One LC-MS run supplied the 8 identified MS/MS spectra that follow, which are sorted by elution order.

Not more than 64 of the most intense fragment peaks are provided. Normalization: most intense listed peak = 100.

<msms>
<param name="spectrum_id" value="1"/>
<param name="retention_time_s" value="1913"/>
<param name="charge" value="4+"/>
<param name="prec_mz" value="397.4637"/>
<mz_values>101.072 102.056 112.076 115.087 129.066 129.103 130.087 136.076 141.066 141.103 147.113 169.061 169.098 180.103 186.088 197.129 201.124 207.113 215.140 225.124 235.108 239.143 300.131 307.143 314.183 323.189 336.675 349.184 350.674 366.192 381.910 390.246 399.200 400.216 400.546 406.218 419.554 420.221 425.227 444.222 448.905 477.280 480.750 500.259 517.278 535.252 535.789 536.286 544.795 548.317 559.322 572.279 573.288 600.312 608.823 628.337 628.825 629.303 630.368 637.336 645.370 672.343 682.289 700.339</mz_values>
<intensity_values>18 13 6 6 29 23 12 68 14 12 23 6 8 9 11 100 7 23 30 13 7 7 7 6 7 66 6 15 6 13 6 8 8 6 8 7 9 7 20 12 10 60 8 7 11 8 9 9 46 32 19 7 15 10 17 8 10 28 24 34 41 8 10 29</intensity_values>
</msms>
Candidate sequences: {"ELAGQSRAEPASSRK": 0.99}
Ions assigned:
147.113 → y(1) +K
390.246 → y(3) +SR
477.280 → y(4) +S
239.143 → y(4)++
548.317 → y(5) +A
645.370 → y(6) +P
323.189 → y(6)++
544.795 → y(10)++
608.823 → y(11)++ +Q
406.218 → y(11)+++
637.336 → y(12)++ +G
425.227 → y(12)+++
448.905 → y(13)+++ +A
129.103 → y(1)-H2O
130.087 → y(1)-NH3
628.337 → y(6)-NH3
314.183 → y(6)-H2O++
535.789 → y(10)-H2O++
536.286 → y(10)-NH3++
600.312 → y(11)-NH3++
628.825 → y(12)-NH3++
225.124 → b(2)-H2O
102.056 → a(1)
215.140 → a(2)
129.066 → int(AG)
141.103 → int(PA-CO)
169.098 → int(PA)
186.088 → int(GQ)
444.222 → int(SRAE)
101.072 → immonium Q

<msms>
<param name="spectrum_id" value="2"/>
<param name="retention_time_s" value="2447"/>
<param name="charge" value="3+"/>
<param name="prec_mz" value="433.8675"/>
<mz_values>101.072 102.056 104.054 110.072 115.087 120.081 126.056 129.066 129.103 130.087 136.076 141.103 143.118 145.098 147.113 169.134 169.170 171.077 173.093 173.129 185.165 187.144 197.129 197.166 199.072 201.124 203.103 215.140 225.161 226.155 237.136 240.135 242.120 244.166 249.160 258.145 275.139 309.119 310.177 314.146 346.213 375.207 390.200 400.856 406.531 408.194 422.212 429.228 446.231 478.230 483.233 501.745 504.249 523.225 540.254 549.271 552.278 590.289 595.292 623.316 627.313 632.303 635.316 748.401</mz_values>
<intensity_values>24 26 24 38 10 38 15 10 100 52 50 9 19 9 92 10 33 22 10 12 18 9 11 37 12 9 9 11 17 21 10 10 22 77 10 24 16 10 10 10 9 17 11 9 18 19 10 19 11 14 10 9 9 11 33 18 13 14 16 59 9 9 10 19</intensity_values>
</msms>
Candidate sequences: {"ESQRGM(+15.99)GYMPK": 0.99}
Ions assigned:
147.113 → y(1) +K
244.166 → y(2) +P
375.207 → y(3) +M
595.292 → y(5) +GY
478.230 → y(8)++ +RGM(+15.99)
129.103 → y(1)-H2O
130.087 → y(1)-NH3
226.155 → y(2)-H2O
446.231 → y(8)-CH4SO++
199.072 → b(2)-H2O
483.233 → b(4)-H2O
242.120 → b(4)-H2O++
540.254 → b(5)-H2O
102.056 → a(1)
101.072 → immonium Q
104.054 → immonium M
136.076 → immonium Y

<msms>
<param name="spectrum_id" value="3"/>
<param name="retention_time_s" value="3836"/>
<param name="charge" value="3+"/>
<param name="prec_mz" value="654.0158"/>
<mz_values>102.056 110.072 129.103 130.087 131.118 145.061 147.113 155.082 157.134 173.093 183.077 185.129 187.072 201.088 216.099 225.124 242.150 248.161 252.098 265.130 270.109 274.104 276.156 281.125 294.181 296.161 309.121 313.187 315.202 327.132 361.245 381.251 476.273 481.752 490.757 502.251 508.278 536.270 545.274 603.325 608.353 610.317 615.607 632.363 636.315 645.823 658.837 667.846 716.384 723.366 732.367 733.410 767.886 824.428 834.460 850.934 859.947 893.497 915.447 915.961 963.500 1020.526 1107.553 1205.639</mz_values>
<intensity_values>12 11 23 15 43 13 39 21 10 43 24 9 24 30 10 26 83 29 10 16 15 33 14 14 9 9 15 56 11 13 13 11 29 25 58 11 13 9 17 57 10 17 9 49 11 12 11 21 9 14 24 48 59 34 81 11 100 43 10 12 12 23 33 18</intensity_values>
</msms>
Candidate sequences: {"LQALAEEPSQPHTRSPAK": 0.99}
Ions assigned:
147.113 → y(1) +K
315.202 → y(3) +PA
893.497 → y(8)
1205.639 → y(11) +PSQ
603.325 → y(11)++
667.846 → y(12)++ +E
732.367 → y(13)++ +E
767.886 → y(14)++ +A
824.428 → y(15)++ +L
859.947 → y(16)++ +A
242.150 → b(2) +LQ
313.187 → b(3) +A
129.103 → y(1)-H2O
130.087 → y(1)-NH3
658.837 → y(12)-H2O++
723.366 → y(13)-H2O++
850.934 → y(16)-H2O++
225.124 → b(2)-NH3
296.161 → b(3)-NH3
157.134 → int(AL-CO)
173.093 → int(AE-CO)
183.077 → int(AE-H2O)
185.129 → int(AL)
201.088 → int(AE)
216.099 → int(SQ)
102.056 → immonium E
110.072 → immonium H

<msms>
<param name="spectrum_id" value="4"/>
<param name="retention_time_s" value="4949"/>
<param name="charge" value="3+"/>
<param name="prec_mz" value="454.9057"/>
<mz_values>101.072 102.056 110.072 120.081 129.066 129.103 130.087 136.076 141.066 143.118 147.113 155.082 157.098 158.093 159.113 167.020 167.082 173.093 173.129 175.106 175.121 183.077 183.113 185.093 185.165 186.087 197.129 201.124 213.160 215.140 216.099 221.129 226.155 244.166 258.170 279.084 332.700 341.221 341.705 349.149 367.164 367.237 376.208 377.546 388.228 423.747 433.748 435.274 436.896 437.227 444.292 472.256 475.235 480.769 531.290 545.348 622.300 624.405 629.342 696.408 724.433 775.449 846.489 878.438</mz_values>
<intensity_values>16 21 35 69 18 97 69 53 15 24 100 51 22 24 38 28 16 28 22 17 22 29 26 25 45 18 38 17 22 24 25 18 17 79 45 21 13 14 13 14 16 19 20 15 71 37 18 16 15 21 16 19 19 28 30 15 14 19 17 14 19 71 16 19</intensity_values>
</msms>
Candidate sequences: {"EATTNAPFRLN(+0.98)K": 0.90}
Ions assigned:
147.113 → y(1) +K
775.449 → y(6)
388.228 → y(6)++
846.489 → y(7) +A
423.747 → y(7)++
480.769 → y(8)++ +N
531.290 → y(9)++ +T
129.103 → y(1)-H2O
130.087 → y(1)-NH3
472.256 → y(8)-NH3++
183.077 → b(2)-H2O
102.056 → a(1)
173.093 → a(2)
629.342 → int(PFRLN(+0.98))
120.081 → immonium F

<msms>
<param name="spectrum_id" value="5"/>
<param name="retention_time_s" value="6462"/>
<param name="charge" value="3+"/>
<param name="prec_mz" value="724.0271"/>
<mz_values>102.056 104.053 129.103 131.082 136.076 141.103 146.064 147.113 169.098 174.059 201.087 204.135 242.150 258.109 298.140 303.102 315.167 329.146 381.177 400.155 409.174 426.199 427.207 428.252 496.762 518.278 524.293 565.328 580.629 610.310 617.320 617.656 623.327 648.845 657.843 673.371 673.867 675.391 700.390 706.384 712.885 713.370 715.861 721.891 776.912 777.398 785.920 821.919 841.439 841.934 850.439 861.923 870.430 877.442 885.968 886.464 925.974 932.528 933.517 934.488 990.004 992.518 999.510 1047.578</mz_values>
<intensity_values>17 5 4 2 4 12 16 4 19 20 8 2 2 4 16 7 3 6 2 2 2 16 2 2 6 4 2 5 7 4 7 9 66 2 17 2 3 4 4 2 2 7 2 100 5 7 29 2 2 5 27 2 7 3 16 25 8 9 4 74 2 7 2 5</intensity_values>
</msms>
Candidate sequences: {"(+42.01)-MEPAEQPSELVSAEGRNRK": 0.99}
Ions assigned:
147.113 → y(1) +K
565.328 → y(10)++
673.371 → y(12)++ +SE
721.891 → y(13)++ +P
785.920 → y(14)++ +Q
850.439 → y(15)++ +E
885.968 → y(16)++ +A
934.488 → y(17)++ +P
623.327 → y(17)+++
174.059 → b(1) +(+42.01)-M
303.102 → b(2) +E
400.155 → b(3) +P
129.103 → y(1)-H2O
712.885 → y(13)-H2O++
776.912 → y(14)-H2O++
841.439 → y(15)-H2O++
841.934 → y(15)-NH3++
877.442 → y(16)-NH3++
925.974 → y(17)-NH3++
990.004 → y(18)-H2O++
146.064 → a(1)
141.103 → int(PA-CO)
169.098 → int(PA)
201.087 → int(AE)
258.109 → int(EQ)
298.140 → int(EPA)
329.146 → int(AEQ)
426.199 → int(PAEQ)
102.056 → immonium E
104.053 → immonium M
673.867 → y(12)++ M+1
886.464 → y(16)++ M+1

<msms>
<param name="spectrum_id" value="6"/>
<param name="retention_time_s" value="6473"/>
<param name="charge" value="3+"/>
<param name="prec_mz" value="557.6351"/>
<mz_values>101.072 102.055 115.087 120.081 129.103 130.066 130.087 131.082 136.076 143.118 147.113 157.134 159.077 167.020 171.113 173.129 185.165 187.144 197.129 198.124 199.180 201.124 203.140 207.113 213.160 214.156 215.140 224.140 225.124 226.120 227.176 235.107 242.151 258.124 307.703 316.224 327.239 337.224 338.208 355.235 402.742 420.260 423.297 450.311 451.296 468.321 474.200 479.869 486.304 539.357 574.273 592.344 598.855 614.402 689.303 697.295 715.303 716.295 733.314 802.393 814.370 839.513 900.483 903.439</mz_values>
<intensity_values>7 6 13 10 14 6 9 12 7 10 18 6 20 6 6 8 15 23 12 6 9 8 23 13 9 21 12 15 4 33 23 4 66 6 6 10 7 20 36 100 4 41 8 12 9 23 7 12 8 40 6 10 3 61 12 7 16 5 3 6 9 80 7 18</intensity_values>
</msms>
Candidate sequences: {"TGTSEWAVPQPTRLK": 0.90}
Ions assigned:
147.113 → y(1) +K
614.402 → y(5)
307.703 → y(5)++
839.513 → y(7) +PQ
420.260 → y(7)++
159.077 → b(2) +TG
733.314 → b(7)
129.103 → y(1)-H2O
130.087 → y(1)-NH3
715.303 → b(7)-H2O
814.370 → b(8)-H2O
131.082 → a(2)
474.200 → int(SEWA)
101.072 → immonium Q
102.055 → immonium E

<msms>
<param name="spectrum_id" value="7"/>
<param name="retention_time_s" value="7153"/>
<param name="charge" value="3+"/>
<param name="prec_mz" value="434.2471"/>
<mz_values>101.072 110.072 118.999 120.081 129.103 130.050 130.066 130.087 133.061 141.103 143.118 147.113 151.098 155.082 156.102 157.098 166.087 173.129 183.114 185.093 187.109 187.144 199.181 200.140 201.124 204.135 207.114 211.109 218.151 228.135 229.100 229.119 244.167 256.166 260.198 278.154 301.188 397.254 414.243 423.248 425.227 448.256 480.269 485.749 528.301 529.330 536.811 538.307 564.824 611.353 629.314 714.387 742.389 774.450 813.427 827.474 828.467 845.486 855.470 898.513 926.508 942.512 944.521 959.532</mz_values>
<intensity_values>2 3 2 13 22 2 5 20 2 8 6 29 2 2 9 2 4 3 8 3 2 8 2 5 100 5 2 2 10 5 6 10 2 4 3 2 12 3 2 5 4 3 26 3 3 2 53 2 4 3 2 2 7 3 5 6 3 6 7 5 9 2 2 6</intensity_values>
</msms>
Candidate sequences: {"DIINAARESLAK": 0.99}
Ions assigned:
147.113 → y(1) +K
218.151 → y(2) +A
774.450 → y(7)
845.486 → y(8) +A
423.248 → y(8)++
959.532 → y(9) +N
480.269 → y(9)++
536.811 → y(10)++ +I
229.119 → b(2) +DI
485.749 → b(9)++
129.103 → y(1)-H2O
130.087 → y(1)-NH3
200.140 → y(2)-H2O
827.474 → y(8)-H2O
828.467 → y(8)-NH3
414.243 → y(8)-H2O++
942.512 → y(9)-NH3
528.301 → y(10)-NH3++
211.109 → b(2)-H2O
201.124 → a(2)
228.135 → int(IN)

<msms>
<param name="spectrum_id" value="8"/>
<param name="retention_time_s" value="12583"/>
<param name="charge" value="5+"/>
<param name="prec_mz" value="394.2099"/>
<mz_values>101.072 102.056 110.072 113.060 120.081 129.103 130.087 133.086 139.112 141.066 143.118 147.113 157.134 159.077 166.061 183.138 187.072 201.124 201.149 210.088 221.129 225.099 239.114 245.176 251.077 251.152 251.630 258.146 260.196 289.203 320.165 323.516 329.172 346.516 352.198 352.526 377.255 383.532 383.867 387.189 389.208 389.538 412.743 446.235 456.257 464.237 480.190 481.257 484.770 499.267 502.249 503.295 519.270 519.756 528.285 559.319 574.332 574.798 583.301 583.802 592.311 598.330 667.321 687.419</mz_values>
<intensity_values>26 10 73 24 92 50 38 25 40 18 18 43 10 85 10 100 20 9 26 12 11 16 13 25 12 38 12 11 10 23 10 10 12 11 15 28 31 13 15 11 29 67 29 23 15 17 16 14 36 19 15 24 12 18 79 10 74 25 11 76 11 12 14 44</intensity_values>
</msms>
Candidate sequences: {"N(+0.98)AIHTFVQSGSHLAAREK": 0.98}
Ions assigned:
147.113 → y(1) +K
503.295 → y(4) +ARE
574.332 → y(5) +A
687.419 → y(6) +L
412.743 → y(7)++ +H
456.257 → y(8)++ +S
484.770 → y(9)++ +G
323.516 → y(9)+++
528.285 → y(10)++ +S
352.526 → y(10)+++
592.311 → y(11)++ +Q
187.072 → b(2) +N(+0.98)A
129.103 → y(1)-H2O
130.087 → y(1)-NH3
258.146 → y(2)-H2O
583.802 → y(11)-NH3++
667.321 → b(6)-H2O
519.756 → b(10)-H2O++
159.077 → a(2)
225.099 → int(SH)
239.114 → int(HT)
251.152 → int(IH)
352.198 → int(IHT)
499.267 → int(IHTF)
101.072 → immonium Q
102.056 → immonium E
110.072 → immonium H
120.081 → immonium F

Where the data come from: Organism: Homo sapiens. Sample conditions: material: colorectal tissue, microdissected cells (FFPE); clinical group: normal mucosa. Protein cleavage by trypsin. The peptide ions were fragmented by HCD.